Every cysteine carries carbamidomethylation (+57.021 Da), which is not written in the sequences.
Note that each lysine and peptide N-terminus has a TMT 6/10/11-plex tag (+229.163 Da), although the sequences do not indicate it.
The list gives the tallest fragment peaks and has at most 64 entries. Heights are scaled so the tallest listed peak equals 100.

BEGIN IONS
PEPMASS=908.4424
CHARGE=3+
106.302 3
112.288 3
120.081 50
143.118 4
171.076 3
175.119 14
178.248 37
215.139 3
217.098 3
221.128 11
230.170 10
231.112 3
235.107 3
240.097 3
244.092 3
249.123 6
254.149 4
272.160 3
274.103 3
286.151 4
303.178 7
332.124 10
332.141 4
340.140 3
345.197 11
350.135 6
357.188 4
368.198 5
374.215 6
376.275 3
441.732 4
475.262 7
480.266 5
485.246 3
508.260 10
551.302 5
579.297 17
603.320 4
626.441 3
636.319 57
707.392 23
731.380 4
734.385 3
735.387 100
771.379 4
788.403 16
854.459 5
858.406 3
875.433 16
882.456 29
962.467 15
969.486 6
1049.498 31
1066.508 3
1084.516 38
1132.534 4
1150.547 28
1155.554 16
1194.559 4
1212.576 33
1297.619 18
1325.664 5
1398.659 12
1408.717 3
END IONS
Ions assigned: 175.12 is y1, 303.18 is y2, 374.22 is y3, 475.26 is y4, 603.32 is y5, 731.38 is y6, 788.40 is y7, 875.43 is y8, 962.47 is y9, 1049.50 is y10, 1150.55 is y11, 1297.62 is y12, 1398.66 is y13, 345.20 is b1, 508.26 is b2, 579.30 is b3, 636.32 is b4, 735.39 is b5, 882.46 is b6, 969.49 is b7, 1084.52 is b8, 1155.55 is b9, 1212.58 is b10, 1325.66 is b11, 286.15 is y2-NH3, 357.19 is y3-NH3, 771.38 is y7-NH3, 858.41 is y8-NH3, 1132.53 is y11-H2O, 1066.51 is b8-H2O, 1194.56 is b10-H2O, 480.27 is a2, 551.30 is a3, 707.39 is a5, 854.46 is a6, 215.14 is internal LT, 221.13 is internal TF-CO, 231.11 is internal TF-H2O, 235.11 is internal YA, 244.09 is internal DAG, 249.12 is internal TF, 254.15 is internal GLT-H2O, 272.16 is internal GLT, 274.10 is internal SDA, 332.12 is internal FSD-H2O, 350.14 is internal FSD, 120.08 is immonium F, 230.17 is tag ion
Interpretation: DYAGVFSDAGLTFTSSSGQQTAQR
Conf.: 99%
Modifications: only the fixed ones; Elemental formula: C114[13C]4H180N31[15N]O42; Theoretical neutral mass: 2722.3037 Da; Precursor mass error: +0.6 ppm; Bond coverage: 23 of 23; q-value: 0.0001; Protein match: Complement C3 (C3, P01024); Neutral mass: 2722.305 Da; Order not shown by the fragments: none

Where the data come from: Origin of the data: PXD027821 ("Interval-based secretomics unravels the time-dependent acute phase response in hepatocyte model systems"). Origin (species): Homo sapiens. Experimental condition: material: secretome (cell culture supernatant). The protein sample was treated with trypsin for digestion. Instrument of acquisition: Q Exactive.